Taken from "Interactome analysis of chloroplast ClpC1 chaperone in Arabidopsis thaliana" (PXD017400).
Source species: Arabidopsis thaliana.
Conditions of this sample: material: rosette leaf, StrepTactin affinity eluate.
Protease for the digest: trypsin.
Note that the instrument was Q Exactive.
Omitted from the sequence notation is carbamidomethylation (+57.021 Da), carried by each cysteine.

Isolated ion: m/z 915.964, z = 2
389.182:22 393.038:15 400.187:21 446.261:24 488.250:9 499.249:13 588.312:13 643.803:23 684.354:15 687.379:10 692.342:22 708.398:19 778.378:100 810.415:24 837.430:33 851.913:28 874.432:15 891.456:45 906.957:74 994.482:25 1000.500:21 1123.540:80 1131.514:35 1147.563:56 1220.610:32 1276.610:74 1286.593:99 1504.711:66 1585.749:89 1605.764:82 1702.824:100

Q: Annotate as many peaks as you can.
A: 446.261: y4, 643.803: b10++, 684.354: b6, 708.398: y6, 837.430: y7, 851.913: y14++, 906.957: precursor-H2O++, 994.482: b8, 1000.500: y8, 1123.540: b9, 1147.563: y9, 1276.610: y10, 1286.593: b10, 1504.711: y12, 1585.749: b13, 1605.764: y13, 1702.824: y14

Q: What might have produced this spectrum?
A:
- KPTDIEFYEYVEAVK (prob. 99%)

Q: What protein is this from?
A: Protein EXECUTER 1, chloroplastic (EX1, Q93YW0), residues 573 to 587 (other genes whose proteins hold it: 2).